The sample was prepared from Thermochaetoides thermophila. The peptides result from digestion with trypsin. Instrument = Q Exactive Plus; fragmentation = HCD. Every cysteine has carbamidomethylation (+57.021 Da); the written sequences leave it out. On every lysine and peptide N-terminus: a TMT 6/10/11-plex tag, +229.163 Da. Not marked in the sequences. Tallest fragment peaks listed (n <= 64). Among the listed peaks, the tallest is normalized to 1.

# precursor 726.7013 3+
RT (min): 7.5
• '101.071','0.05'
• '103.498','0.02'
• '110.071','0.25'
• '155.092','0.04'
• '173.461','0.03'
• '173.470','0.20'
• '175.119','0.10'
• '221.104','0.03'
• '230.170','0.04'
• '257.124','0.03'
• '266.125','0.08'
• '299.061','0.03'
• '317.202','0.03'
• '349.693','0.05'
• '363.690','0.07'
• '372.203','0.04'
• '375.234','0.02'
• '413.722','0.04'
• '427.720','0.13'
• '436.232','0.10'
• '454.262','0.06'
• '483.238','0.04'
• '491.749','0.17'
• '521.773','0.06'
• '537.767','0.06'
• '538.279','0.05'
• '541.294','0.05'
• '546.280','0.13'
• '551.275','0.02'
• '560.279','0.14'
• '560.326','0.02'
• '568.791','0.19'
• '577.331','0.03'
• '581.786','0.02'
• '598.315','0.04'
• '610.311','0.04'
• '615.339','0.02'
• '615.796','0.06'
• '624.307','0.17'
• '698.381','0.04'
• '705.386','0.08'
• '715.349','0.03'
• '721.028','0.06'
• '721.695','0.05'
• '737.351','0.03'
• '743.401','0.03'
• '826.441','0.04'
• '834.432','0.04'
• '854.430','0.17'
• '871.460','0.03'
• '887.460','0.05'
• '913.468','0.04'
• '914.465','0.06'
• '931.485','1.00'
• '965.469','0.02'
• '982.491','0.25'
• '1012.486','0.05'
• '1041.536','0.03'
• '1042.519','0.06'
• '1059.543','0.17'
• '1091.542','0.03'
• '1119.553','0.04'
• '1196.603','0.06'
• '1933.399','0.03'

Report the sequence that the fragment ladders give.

The precursor at m/z 726.7013, charge 3+, has a neutral mass of 2177.082 Da.

y series | from C-terminus | start H2O + H+ (19.018):
y1 175.119: +156.101 = R
y3 375.234: +200.115 = maybe L/I + S, or T + V; order not shown
y5 577.331: +202.097 = maybe A + M, or T + T; order not shown
y6 705.386: +128.055 = Q
y7 834.432: +129.046 = E
y8 931.485: +97.053 = P
y9 1059.543: +128.058 = Q
y10 1196.603: +137.060 = H
Gap from the last y ion to MH+: 981.49 = an unresolved gap

Beginning at a proton (1.007), read the b ions from the N-terminus:
b1 317.202: +316.195 = S with the terminal +229.16
b2 454.262: +137.060 = H
b3 541.294: +87.032 = S
b4 598.315: +57.021 = G
b6 854.430: +256.115 = perhaps Q + Q
b7 982.491: +128.061 = Q
b8 1119.553: +137.062 = H

Putting the steps together: SHSG[gap 256.115]QHQPEQ[gap 202.097][gap 200.115]R. This is not a full sequence.

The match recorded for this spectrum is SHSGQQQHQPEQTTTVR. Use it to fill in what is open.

256.115: QQ, 256.117 by calculation
202.097: TT, 202.095 by calculation
200.115: TV, 200.116 by calculation
Calculated mass 2177.078 Da; observed 2177.082 Da.

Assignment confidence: 99%
Fragment annotation:
| m/z | ion |
|---|---|
| 175.12 | y1 +R |
| 375.23 | y3 +TV |
| 577.33 | y5 +TT |
| 705.39 | y6 +Q |
| 834.43 | y7 +E |
| 931.49 | y8 +P |
| 1059.54 | y9 +Q |
| 1196.60 | y10 +H |
| 317.20 | b1 +S |
| 454.26 | b2 +H |
| 541.29 | b3 +S |
| 598.32 | b4 +G |
| 363.69 | b5(2+) +Q |
| 854.43 | b6 +Q |
| 427.72 | b6(2+) |
| 982.49 | b7 +Q |
| 491.75 | b7(2+) |
| 1119.55 | b8 +H |
| 560.28 | b8(2+) |
| 624.31 | b9(2+) +Q |
| 737.35 | b11(2+) +PE |
| 913.47 | y8-H2O |
| 914.47 | y8-NH3 |
| 1041.54 | y9-H2O |
| 1042.52 | y9-NH3 |
| 965.47 | b7-NH3 |
| 483.24 | b7-NH3(2+) |
| 551.28 | b8-H2O(2+) |
| 615.80 | b9-NH3(2+) |
| 826.44 | a6 |
| 721.03 | precursor-NH3(3+) |
| 257.12 | internal-QQ |
| 266.13 | internal-QH |
| 101.07 | imm. Q |
| 110.07 | imm. H |
| 230.17 | intact tag |